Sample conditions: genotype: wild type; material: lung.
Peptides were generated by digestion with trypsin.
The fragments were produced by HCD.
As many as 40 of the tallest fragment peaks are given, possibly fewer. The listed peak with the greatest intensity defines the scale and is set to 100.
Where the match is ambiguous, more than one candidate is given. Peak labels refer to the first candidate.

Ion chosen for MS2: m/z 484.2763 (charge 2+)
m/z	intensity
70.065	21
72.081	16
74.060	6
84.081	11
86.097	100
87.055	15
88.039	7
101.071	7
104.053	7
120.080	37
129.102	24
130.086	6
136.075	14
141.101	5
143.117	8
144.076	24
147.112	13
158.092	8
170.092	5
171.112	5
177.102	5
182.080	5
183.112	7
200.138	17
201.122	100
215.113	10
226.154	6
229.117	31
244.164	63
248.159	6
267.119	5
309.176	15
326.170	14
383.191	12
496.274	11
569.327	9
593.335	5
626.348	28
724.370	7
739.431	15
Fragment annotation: 147.112 [y1 +K], 244.164 [y2 +P], 569.327 [y5 +PLD], 626.348 [y6 +G], 739.431 [y7 +I], 229.117 [b2 +DI], 496.274 [b5 +IGP], 129.102 [y1-H2O], 130.086 [y1-NH3], 226.154 [y2-H2O], 88.039 [a1], 201.122 [a2], 143.117 [int. IG-CO], 171.112 [int. IG], 326.170 [int. PLD], 383.191 [int. GPLD], 70.065 [imm(P)], 84.081 [imm(K-NH3)], 86.097 [imm(L/I)]
Sequence: DIIGPLDPK (very strong)
Mods: none
Molecular formula: C44H74N10O14
Error: -0.6 ppm
Bonds covered: 6 of 8
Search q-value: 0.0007
Neutral mass: 966.538 Da
Peptide ends: one end was not made by the enzyme